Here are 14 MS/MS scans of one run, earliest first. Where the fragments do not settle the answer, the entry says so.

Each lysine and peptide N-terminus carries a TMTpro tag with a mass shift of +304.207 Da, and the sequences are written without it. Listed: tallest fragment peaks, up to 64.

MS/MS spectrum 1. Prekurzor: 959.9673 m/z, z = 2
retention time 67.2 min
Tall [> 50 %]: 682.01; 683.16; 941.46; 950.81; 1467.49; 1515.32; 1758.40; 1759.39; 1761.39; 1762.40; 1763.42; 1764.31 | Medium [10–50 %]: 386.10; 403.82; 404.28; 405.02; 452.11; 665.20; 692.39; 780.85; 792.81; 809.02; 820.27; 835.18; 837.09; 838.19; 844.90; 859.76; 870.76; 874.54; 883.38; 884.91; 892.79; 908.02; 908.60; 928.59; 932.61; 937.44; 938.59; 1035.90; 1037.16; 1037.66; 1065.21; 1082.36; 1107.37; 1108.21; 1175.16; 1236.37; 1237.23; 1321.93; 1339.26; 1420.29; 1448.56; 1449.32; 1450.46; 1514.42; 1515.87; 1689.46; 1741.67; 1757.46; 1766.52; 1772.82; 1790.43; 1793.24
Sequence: FQQEAQ(deam)AEYDQTR (less likely, 20%); else FQQEAQAEYDQTR at M+1 (less likely, 10%)
Matched peaks, taking the likeliest candidate: 1515.32 = b10; 950.81 = p-H2O^2; 682.01 = y5; 1467.49 = y12; 908.02 = b5; 1108.21 = b7; 1037.16 = b6; 837.09 = b4; 403.82 = y3; 1339.26 = y11; 452.11 = b1; 809.02 = a4; 1082.36 = y9; 820.27 = b4-NH3; 1065.21 = y9-NH3

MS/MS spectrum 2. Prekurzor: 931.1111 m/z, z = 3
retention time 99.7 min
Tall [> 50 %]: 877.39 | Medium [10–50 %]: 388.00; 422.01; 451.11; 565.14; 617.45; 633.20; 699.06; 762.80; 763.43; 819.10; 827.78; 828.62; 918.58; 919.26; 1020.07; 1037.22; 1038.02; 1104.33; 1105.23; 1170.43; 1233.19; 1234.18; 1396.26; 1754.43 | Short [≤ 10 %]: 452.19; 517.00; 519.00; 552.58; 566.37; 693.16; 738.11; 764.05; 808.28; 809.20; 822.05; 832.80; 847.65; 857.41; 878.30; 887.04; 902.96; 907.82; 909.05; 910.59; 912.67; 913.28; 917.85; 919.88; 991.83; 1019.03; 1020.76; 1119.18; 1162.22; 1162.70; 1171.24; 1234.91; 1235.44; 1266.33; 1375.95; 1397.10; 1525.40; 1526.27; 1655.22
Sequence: ADDNVVDAEYEEVNDDQNK at M+1 (almost certain, 99%)
Modifications: only the fixed ones
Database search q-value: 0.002
Residues the ladder does not order: A1-V5, V6-A8, N14-D15
Matched peaks: 877.39 = b13^2; 827.78 = b12^2; 1037.22 = y6; 1233.19 = b9; 451.11 = y1; 565.14 = y2; 1234.18 = b9 13C; 819.10 = b5; 1104.33 = b8; 1170.43 = b18^2; 617.45 = b9^2; 633.20 = y8^2; 699.06 = b10^2; 1396.26 = b10; 1105.23 = b8 13C; 763.43 = b11^2; 991.83 = b15^2; 519.00 = y6^2; 1397.10 = b10 13C; 1525.40 = b11; 452.19 = y1 13C; 1526.27 = b11 13C; 808.28 = y4; 693.16 = y3

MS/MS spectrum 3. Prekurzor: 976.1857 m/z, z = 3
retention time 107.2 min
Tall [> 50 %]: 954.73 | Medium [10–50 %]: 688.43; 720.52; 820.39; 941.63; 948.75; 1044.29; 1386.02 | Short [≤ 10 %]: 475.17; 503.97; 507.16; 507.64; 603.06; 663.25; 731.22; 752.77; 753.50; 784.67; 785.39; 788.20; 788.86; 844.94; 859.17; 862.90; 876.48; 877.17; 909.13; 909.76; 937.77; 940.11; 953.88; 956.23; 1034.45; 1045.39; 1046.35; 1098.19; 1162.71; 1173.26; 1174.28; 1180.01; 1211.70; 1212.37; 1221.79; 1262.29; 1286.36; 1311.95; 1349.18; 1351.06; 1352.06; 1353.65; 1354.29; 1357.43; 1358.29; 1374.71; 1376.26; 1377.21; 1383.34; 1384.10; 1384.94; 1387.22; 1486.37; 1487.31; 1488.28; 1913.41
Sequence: M(ox)KEPTLDEALEGQQQVTVER at M+1 (almost certain, 98%)
Modifications: oxidation on M1
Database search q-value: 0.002
Residues the ladder does not order: M1-D7, G12-Q13, T17-E19
Matched peaks: 941.63 = b11^2; 720.52 = b7^2; 820.39 = b9^2; 1044.29 = y9; 948.75 = y17-NH3^2; 1045.39 = y9 13C; 877.17 = b10^2; 1173.26 = y10; 1376.26 = b19^2; 1174.28 = y10 13C; 784.67 = b8^2; 1486.37 = y13; 503.97 = y4; 1286.36 = y11; 859.17 = y7; 603.06 = y5; 1357.43 = y12; 731.22 = y6

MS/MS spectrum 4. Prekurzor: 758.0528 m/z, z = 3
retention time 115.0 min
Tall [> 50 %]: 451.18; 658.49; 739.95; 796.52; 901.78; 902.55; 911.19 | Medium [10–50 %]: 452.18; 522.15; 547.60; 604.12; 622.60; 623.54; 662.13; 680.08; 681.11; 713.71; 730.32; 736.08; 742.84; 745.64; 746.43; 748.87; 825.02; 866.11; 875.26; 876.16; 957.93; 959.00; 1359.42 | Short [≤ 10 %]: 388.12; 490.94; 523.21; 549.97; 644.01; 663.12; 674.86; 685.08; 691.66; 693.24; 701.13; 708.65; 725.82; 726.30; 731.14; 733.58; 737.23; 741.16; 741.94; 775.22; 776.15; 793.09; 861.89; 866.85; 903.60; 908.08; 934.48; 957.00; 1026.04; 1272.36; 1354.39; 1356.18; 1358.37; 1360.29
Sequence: DNDDYVAM(ox)AYIGTAK at M+1 (almost certain, 99%)
Modifications: oxidation on M8
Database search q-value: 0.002
Residues the ladder does not order: D1-M8
Matched peaks: 451.18 = y1; 901.78 = b14-H2O^2; 796.52 = b11^2; 739.95 = b10^2; 911.19 = b14^2; 658.49 = b9^2; 825.02 = b12^2; 680.08 = y4; 623.54 = y9^2 or y3; 452.18 = y1 13C; 875.26 = b13^2; 622.60 = b8^2; 522.15 = y2; 681.11 = y4 13C; 523.21 = y2 13C

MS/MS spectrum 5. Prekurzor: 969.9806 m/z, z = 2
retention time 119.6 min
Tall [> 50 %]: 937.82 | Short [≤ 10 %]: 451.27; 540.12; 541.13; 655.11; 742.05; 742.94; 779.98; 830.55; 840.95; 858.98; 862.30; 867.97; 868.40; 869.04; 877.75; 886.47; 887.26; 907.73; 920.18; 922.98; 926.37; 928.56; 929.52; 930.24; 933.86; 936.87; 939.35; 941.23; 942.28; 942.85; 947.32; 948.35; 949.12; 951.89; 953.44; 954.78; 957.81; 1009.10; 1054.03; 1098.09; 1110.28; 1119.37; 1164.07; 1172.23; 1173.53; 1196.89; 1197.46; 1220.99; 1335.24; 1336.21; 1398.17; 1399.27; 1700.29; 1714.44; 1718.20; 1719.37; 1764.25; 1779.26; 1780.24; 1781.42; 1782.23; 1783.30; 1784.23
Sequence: SLM(ox)QGFIVSDYSDR at M+1 (highly likely, 95%)
Modifications: oxidation on M3
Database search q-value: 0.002
Residues the ladder does not order: S1-D10, Y11-R14
Matched peaks: 540.12 = y4; 541.13 = y4 13C

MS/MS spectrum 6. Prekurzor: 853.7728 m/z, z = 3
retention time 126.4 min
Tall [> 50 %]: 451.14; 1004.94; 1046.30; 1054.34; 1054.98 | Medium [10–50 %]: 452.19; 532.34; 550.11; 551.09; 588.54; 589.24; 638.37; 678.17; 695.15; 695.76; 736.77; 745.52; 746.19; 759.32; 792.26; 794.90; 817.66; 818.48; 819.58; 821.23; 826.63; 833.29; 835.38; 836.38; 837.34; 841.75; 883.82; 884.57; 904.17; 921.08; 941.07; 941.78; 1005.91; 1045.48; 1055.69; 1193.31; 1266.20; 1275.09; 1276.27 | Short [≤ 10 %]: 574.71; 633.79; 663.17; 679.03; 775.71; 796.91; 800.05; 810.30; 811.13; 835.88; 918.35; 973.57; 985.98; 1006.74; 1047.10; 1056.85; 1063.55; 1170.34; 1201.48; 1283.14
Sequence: THEM(ox)EDLVNTFENQVK at M+1 (almost certain, 98%)
Modifications: oxidation on M4
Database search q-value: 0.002
Residues the ladder does not order: T1-L7, T10-F11
Matched peaks: 451.14 = y1; 1054.98 = b15^2; 1004.94 = b14^2; 550.11 = y2; 819.58 = b11^2; 736.77 = b10-H2O^2; 883.82 = b12^2; 638.37 = b8^2; 941.07 = b13^2; 551.09 = y2 13C; 588.54 = b7^2; 792.26 = y4; 678.17 = y3; 452.19 = y1 13C; 695.15 = b9^2; 679.03 = y3 13C

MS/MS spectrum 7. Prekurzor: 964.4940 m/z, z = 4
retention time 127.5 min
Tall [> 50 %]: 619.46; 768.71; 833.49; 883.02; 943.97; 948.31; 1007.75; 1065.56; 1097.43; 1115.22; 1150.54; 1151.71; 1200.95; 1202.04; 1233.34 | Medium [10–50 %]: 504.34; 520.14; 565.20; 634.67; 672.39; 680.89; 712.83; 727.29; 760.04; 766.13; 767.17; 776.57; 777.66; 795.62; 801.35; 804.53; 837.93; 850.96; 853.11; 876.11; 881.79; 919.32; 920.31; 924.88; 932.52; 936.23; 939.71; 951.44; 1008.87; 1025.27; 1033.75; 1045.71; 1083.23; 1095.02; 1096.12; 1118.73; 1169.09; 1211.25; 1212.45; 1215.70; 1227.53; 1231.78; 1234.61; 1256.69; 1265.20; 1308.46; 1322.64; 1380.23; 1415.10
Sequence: SQVFSTAADNQTAVDIHVLQGERPM(ox)SADNK at M+1 (almost certain, 99%)
Modifications: oxidation on M25
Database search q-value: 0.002
Residues the ladder does not order: S1-Q2, V3-F4, T6-A7, A8-D9, I16-H17, G21-R23, P24-D28, N29-K30
Matched peaks: 1065.56 = y16^2; 1115.22 = y17^2; 1200.95 = y19^2; 1151.71 = b19^2; 1150.54 = y18^2; 1007.75 = y15^2; 881.79 = y21^3; 1211.25 = b9; 712.83 = y10^2; 565.20 = y2; 766.13 = b4; 1045.71 = b17^2; 1095.02 = b18^2; 1025.27 = b7; 672.39 = y15^3; 1215.70 = b20^2; 776.57 = y11^2; 853.11 = b5; 936.23 = b6-H2O; 924.88 = b23^3; 520.14 = b2; 1265.20 = y20^2; 1308.46 = b22^2 or b10-NH3; 1415.10 = y23^2

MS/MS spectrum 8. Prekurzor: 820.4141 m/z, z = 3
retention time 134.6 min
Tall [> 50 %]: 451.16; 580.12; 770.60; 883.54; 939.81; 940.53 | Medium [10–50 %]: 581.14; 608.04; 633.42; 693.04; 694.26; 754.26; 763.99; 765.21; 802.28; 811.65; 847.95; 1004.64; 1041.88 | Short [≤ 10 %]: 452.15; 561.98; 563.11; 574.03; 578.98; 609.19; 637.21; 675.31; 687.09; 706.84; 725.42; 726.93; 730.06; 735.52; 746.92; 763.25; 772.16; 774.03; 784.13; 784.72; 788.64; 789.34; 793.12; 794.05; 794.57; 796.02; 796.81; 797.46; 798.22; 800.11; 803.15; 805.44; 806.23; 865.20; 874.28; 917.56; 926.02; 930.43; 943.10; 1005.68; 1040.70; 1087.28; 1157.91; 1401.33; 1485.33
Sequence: DSTPPVM(ox)DWTDEAIEK at M+1 (more likely than not, 80%)
Matched peaks: 580.12 = y2; 883.54 = b13^2; 939.81 = b14^2; 451.16 = y1; 608.04 = b3; 1004.64 = b15^2; 802.28 = b5; 693.04 = y3; 581.14 = y2 13C; 847.95 = b12^2; 763.99 = y4; 926.02 = y13^2; 874.28 = b13-H2O^2; 452.15 = y1 13C; 803.15 = b5 13C; 609.19 = b3 13C; 687.09 = b4-H2O; 784.13 = b5-H2O

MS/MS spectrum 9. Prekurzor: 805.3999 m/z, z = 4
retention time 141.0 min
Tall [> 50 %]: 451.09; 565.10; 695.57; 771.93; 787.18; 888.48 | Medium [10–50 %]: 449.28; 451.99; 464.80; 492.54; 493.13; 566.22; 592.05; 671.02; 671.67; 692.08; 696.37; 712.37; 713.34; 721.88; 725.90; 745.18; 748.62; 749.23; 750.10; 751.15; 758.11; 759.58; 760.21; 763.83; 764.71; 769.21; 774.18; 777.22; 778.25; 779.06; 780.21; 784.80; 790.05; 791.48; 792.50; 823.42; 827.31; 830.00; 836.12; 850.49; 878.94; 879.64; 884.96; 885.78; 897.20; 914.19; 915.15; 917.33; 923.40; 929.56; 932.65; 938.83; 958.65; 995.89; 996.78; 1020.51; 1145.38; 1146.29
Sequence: STVSAFSDQYQQETGDQLTDFNK at M+1 (almost certain, 99%)
Modifications: only the fixed ones
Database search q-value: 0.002
Residues the ladder does not order: S1-T2, S4-F6, S7-Q9, Q12-E13, G15-L18
Matched peaks: 565.10 = y2; 451.09 = y1; 888.48 = b13^2; 897.20 = b6; 938.83 = b14^2; 721.88 = y10^2; 914.19 = y13^2; 1145.38 = b18^2; 827.31 = y4; 850.49 = y12^2; 995.89 = y14^2; 712.37 = y3; 759.58 = b11^2; 592.05 = b3; 451.99 = y1 13C; 493.13 = b2; 464.80 = y5^2; 566.22 = y2 13C

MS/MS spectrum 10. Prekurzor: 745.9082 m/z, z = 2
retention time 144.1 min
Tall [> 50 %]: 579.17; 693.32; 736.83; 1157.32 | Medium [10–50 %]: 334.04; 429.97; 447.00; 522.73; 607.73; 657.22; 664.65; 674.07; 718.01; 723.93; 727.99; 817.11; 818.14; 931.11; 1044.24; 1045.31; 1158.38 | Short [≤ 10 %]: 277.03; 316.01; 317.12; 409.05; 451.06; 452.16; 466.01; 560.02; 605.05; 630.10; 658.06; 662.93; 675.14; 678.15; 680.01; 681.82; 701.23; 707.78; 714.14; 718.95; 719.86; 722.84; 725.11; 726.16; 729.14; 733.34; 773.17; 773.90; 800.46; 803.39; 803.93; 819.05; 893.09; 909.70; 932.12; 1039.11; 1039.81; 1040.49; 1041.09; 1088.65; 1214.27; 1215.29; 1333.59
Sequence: GGGEIVNLLGNGS (almost certain, 99%)
Modifications: only the fixed ones
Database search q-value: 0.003
Specificity: one end was not made by the enzyme
Residues the ladder does not order: G1-E4, N11-S13
Matched peaks: 736.83 = p-H2O^2; 1157.32 = b9; 817.11 = b6; 1044.24 = b8; 674.07 = y7; 1158.38 = b9 13C; 1045.31 = b8 13C; 718.01 = b5; 334.04 = a1 or y4; 447.00 = y5; 931.11 = b7; 429.97 = y5-NH3; 818.14 = b6 13C; 1214.27 = b10; 605.05 = b4; 718.95 = b5 13C; 560.02 = y6; 675.14 = y7 13C; 773.17 = y8; 932.12 = b7 13C; 1215.29 = b10 13C

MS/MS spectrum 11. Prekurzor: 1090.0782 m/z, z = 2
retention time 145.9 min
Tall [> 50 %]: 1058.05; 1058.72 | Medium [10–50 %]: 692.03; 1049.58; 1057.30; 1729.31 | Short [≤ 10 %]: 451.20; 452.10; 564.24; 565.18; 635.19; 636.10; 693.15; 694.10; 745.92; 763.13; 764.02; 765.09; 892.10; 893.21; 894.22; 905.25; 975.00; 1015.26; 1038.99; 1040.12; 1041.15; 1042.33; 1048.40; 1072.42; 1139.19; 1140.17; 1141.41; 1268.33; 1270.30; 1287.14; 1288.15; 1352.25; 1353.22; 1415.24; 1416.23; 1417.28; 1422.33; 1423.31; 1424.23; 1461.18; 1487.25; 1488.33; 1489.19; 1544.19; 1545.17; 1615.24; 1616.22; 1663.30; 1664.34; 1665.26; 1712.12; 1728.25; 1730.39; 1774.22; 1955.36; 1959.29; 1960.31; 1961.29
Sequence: TGNDAM(ox)EVFEQ(deam)ALK at M+1 (less likely, 25%); else TGN(deam)DAM(ox)EVFEQALK at M+1 (less likely, 5%)
Matched peaks, taking the likeliest candidate: 692.03 = b4; 451.20 = y1; 1040.12 = y6; 564.24 = y2; 764.02 = y4; 1038.99 = b7; 1139.19 = y7; 893.21 = y5; 635.19 = y3; 763.13 = b5; 892.10 = b6-H2O; 745.92 = b5-NH3; 894.22 = y5 13C; 1415.24 = y9

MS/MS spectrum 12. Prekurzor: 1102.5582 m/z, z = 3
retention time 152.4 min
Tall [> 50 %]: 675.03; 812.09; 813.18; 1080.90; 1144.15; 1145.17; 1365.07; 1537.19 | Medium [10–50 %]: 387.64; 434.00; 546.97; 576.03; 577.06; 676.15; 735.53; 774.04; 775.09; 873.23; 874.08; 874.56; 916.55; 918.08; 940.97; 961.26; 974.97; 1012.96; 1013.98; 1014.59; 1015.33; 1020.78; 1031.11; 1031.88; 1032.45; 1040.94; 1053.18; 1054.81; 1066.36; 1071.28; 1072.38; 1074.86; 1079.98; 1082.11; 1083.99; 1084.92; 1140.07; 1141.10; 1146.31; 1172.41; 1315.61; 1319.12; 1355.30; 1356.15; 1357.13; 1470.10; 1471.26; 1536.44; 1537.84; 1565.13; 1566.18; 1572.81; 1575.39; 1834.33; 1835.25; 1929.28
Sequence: EIQVVSAIPDDFTDNSQGSAIHVTQDGR at M+2 (more likely than not, 70%); else EIQVVSAIPDDFTDNSQGSAIHVTQ(deam)DGR at M+1 (less likely, 10%); else EIQVVSAIPDDFTDN(deam)SQGSAIHVTQDGR at M+1 (less likely, 5%)
Matched peaks, taking the likeliest candidate: 812.09 = y7; 675.03 = y6 or b3; 1080.90 = y20^2; 1537.19 = b26^2; 1365.07 = b23^2; 873.23 = b5; 916.55 = y17^2; 735.53 = y14^2; 1315.61 = b22^2 or y25^2; 576.03 = y5; 774.04 = b4; 387.64 = b4^2; 974.97 = b15^2; 546.97 = b2; 1355.30 = y13; 1071.28 = y20-H2O^2; 918.08 = b14^2; 1356.15 = y13 13C; 434.00 = b1; 874.08 = b5 13C; 1565.13 = b27^2; 1470.10 = b25-H2O^2; 1172.41 = y22^2

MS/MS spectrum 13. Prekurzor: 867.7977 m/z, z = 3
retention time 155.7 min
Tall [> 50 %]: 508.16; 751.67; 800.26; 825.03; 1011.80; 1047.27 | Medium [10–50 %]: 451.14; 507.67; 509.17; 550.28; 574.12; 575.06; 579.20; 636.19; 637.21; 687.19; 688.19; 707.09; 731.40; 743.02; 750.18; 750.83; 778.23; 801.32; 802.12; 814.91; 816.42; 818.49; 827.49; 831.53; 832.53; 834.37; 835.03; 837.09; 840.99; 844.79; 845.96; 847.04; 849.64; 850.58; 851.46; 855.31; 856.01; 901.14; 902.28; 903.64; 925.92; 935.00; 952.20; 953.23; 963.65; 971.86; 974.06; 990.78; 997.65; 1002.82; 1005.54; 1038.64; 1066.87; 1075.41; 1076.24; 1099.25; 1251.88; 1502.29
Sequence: GLVLITGDNQDAFDSNGAGK at M+1 (almost certain, 99%)
Modifications: only the fixed ones
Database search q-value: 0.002
Protein: Gp21.9 (21.9, B6V2S8)
Species: Bacillus phage
Residues the ladder does not order: G1-V3, T6-N9, Q10-A12
Matched peaks: 508.16 = y2; 1047.27 = b18^2; 800.26 = b5; 825.03 = b13^2; 1011.80 = b17^2; 751.67 = b12^2; 901.14 = y15^2; 952.20 = y7; 707.09 = y11^2; 451.14 = y1; 801.32 = b5 13C; 509.17 = y2 13C; 687.19 = b4; 636.19 = y4; 837.09 = y6; 574.12 = b3; 1075.41 = b19^2; 579.20 = y3; 1099.25 = y8; 750.18 = y5; 688.19 = b4 13C; 637.21 = y4 13C; 550.28 = y8^2; 953.23 = y7 13C; 575.06 = b3 13C; 925.92 = b15^2

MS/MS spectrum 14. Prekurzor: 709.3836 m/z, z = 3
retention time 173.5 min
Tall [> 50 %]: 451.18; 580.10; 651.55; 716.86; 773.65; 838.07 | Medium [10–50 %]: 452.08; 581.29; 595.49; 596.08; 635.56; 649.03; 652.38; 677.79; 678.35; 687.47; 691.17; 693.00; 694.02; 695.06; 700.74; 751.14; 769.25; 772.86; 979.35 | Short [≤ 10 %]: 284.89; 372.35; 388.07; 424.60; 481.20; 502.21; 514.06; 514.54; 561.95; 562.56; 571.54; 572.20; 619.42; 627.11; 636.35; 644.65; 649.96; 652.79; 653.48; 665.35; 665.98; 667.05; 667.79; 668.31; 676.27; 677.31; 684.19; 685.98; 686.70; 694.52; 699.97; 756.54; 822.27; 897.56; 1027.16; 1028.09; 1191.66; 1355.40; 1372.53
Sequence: M(ox)GIEFEYLELEK at M+1 (almost certain, 99%)
Modifications: oxidation on M1
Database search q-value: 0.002
Residues the ladder does not order: M1-E4, F5-E6
Matched peaks: 773.65 = b10^2; 838.07 = b11^2; 451.18 = y1; 716.86 = b9^2; 580.10 = y2; 581.29 = y2 13C; 751.14 = b4; 595.49 = b7^2; 693.00 = y3; 687.47 = y8^2; 822.27 = y4; 1027.16 = b6; 514.06 = b6^2; 676.27 = y3-NH3; 481.20 = a2

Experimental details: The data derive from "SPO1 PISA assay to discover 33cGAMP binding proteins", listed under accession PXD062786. Sample: Bacillus phage SPO1. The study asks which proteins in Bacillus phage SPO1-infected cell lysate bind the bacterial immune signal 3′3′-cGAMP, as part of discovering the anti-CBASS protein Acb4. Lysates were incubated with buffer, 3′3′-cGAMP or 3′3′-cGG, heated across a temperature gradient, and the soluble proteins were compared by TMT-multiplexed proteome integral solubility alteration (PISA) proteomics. Infected lysate plus ligand (200 µM) heated 48–58 °C; soluble fraction reduced, alkylated, precipitated, trypsin/LysC digested, TMTpro 16-plex labelled, pooled, high-pH fractionated (6); Orbitrap Eclipse with FAIMS, 180-min nanoLC, SPS-MS3 quantification. Sample details: material: phage-infected cell lysate; extract: soluble protein after heat treatment (PISA); multiplexed conditions: buffer control, 3′3′-cGAMP 200 µM, 3′3′-cGG 200 µM; heat gradient 48–58 °C. Proteins were cut into peptides with trypsin. Fragmentation was carried out by CID, with Orbitrap Eclipse as the instrument. MS2 resolution: low (0.5 m/z tolerance).